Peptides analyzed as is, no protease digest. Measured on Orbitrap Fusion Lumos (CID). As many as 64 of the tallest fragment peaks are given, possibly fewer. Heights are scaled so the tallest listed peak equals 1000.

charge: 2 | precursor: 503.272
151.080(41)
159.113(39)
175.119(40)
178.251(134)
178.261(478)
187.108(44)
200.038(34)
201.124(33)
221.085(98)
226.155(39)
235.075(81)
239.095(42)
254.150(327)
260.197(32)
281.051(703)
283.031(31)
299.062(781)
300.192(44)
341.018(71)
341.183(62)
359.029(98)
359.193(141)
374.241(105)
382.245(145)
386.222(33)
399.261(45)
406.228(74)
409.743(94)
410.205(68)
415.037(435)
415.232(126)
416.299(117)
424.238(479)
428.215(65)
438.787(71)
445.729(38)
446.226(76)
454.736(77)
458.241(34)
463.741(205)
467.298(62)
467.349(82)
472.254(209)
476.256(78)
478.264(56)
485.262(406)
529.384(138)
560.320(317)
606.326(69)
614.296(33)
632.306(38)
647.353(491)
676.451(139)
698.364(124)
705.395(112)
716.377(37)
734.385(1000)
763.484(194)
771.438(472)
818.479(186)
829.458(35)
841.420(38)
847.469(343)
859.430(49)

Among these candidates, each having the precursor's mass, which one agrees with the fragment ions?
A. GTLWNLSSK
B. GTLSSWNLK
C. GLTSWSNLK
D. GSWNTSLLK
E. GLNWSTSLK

B (GTLSSWNLK).

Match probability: 0.99
Annotated peaks: 260.197: y2, 374.241: y3, 560.320: y4, 647.353: y5, 734.385: y6, 847.469: y7, 424.238: y7++, 359.193: b4, 446.226: b5, 632.306: b6, 859.430: b8, 716.377: y6-H2O, 829.458: y7-H2O, 415.232: y7-H2O++, 254.150: b3-H2O, 341.183: b4-H2O, 428.215: b5-H2O, 614.296: b6-H2O, 841.420: b8-H2O
Likely co-fragmented peptide: SVIVQPFSK/2 at m/z 502.79, with 187.108: b2, 300.192: b3, 399.261: b4, 478.264: y4, 606.326: y5, 705.395: y6, 771.438: b7, 818.479: y7